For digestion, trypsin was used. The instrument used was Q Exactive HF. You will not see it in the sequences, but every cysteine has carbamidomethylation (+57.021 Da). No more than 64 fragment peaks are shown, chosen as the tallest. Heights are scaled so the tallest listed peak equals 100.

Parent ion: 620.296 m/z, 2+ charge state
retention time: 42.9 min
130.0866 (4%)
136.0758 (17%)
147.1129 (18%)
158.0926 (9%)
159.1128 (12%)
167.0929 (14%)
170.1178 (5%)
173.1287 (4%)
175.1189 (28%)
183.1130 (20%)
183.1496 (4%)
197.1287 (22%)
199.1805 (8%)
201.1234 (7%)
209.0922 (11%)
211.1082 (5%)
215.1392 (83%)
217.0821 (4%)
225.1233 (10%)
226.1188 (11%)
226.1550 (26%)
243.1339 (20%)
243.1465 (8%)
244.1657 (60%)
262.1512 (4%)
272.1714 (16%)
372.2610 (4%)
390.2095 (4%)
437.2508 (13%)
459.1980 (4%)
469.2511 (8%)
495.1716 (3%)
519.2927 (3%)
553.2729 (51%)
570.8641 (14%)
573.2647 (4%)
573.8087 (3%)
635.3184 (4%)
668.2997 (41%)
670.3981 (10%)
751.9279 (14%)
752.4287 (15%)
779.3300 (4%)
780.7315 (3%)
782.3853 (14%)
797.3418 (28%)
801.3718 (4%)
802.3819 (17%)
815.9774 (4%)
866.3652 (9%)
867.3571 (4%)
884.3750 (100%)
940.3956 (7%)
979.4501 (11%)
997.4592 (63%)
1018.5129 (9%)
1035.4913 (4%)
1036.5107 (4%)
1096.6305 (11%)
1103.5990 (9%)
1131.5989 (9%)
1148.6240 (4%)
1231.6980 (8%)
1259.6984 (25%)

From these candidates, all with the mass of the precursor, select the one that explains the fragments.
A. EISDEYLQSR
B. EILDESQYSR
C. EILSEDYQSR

Best fit: C
The b and y ion matches total 5 for A, 6 for B and 9 for C.

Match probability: 99%
Matched peaks: Imm-Y 136.0758; y1-NH3 158.0926; internal LS-CO 173.1287; y1 175.1189; internal LS-H2O 183.1130; internal LS 201.1234; a2 215.1392; internal SE 217.0821; b2-H2O 225.1233; b2 243.1339; y2 262.1512; y3 390.2095; internal SEDY 495.1716; y4 553.2729; y5 668.2997; y6-H2O 779.3300; y6 797.3418; y7-H2O 866.3652; y7 884.3750; y8-H2O 979.4501; y8 997.4592